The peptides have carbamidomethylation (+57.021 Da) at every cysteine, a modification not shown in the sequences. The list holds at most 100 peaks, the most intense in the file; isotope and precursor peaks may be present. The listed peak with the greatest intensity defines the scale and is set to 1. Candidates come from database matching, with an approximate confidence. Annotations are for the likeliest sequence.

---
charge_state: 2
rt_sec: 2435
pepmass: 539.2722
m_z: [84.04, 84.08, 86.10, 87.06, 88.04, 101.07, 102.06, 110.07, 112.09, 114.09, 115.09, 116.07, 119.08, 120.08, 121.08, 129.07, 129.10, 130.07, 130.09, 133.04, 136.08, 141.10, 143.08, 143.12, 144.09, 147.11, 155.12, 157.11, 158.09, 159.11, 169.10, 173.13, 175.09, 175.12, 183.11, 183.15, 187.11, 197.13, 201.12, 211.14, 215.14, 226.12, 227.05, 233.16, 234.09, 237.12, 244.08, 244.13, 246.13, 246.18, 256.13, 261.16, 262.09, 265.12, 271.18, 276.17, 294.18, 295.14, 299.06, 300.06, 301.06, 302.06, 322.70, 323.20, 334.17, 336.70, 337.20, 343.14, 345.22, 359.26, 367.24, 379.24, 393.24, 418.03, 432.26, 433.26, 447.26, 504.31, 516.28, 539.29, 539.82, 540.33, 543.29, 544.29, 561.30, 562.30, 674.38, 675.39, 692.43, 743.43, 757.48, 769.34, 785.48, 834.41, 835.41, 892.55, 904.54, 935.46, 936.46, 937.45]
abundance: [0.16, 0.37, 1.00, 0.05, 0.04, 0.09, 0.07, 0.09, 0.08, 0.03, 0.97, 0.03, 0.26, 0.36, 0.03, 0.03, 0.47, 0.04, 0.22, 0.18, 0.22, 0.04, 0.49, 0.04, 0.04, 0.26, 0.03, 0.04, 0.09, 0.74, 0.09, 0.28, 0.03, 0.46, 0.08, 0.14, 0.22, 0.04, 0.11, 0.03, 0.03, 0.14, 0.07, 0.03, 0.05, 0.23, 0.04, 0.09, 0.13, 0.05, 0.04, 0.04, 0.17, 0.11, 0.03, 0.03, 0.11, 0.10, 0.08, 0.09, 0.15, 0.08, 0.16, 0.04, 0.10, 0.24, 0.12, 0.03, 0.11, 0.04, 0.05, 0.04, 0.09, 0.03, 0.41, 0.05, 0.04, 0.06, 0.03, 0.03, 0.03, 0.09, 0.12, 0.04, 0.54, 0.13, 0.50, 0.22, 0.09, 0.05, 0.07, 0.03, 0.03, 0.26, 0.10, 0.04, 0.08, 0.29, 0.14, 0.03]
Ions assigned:
mz,ion
84.04,immonium E-18
86.10,immonium L/I
102.06,immonium E
112.09,immonium R-17
115.09,a1
133.04,immonium C(cam)
143.08,b1
144.09,b1 isotope
157.11,y1-18
158.09,y1-17
175.12,y1
226.12,b2-18
234.09,int TC-28
244.08,int TC-18
244.13,b2
262.09,int TC
271.18,y2-17
345.22,y3
432.26,y4
433.26,y4 isotope
543.29,y5-18
544.29,y5-18 isotope
561.30,y5
562.30,y5 isotope
674.38,y6
675.39,y6 isotope
834.41,y7
835.41,y7 isotope
935.46,y8
936.46,y8 isotope
Potential peptides:
#1 [Carbamyl]-VTCLESGLR 99%
Mods: carbamylation on the N-terminus
Chemical formula: C43H76N14O16S
Calculated monoisotopic mass: 1076.5284 Da
Error: +1.3 ppm
Explained intensity: 48%
Source protein: Mitochondrial-processing peptidase subunit beta (PMPCB, O75439)
Position in protein: 60-68
Measured neutral mass: 1076.530 Da
Residues the ladder does not order: G7-L8

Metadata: The sample was obtained from Homo sapiens. Recorded for this sample: material: lung tissue; clinical group: lung squamous cell carcinoma tumor; method: label-free LC-MS/MS, Q Exactive, basic reversed-phase fractionation; fraction: bRPLC fraction 09. Digest: trypsin. Fragmentation was done with HCD.